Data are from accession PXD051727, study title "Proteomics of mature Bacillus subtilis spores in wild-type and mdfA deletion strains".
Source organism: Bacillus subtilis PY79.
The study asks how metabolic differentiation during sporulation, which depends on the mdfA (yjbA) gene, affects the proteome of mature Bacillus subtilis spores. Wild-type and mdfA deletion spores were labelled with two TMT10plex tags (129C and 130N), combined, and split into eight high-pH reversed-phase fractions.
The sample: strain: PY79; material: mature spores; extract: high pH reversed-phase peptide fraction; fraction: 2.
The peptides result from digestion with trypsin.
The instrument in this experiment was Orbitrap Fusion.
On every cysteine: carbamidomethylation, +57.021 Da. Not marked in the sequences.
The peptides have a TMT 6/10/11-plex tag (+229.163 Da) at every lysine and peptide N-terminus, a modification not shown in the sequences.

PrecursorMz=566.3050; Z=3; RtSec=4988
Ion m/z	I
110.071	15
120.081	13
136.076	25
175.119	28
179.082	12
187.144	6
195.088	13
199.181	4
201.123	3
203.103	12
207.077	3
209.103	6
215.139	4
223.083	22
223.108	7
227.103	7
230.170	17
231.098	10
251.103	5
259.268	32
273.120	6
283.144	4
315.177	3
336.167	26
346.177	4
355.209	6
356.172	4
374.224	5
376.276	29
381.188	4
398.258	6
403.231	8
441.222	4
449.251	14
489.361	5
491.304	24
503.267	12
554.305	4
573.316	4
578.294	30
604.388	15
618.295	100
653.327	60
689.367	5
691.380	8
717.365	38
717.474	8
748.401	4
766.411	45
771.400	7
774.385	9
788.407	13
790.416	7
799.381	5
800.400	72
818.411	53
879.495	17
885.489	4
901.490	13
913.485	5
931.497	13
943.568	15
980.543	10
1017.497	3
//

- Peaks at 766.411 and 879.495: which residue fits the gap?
  The spacing comes out at 113.084. That corresponds to leucine or isoleucine (L/I), residue mass 113.084.

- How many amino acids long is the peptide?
  The peptide has 13 residues.

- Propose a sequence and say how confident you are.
    SGEDVTLLSYLDR - 99%

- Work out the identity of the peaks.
  imm(Y) at 136.076 | y(1) at 175.119 | internal TL-CO at 187.144 | internal VT at 201.123 | internal TL at 215.139 | internal SY-CO at 223.108 | whole tag at 230.170 | internal SY at 251.103 | y(2)-NH3 at 273.120 | b(2) at 374.224 | y(3) at 403.231 | b(3) at 503.267 | b(4) at 618.295 | y(5) at 653.327 | a(5) at 689.367 | b(5) at 717.365 | y(6)-H2O at 748.401 | y(6) at 766.411 | a(6) at 790.416 | b(6)-H2O at 800.400 | b(6) at 818.411 | y(7) at 879.495 | b(7)-H2O at 913.485 | b(7) at 931.497 | y(8) at 980.543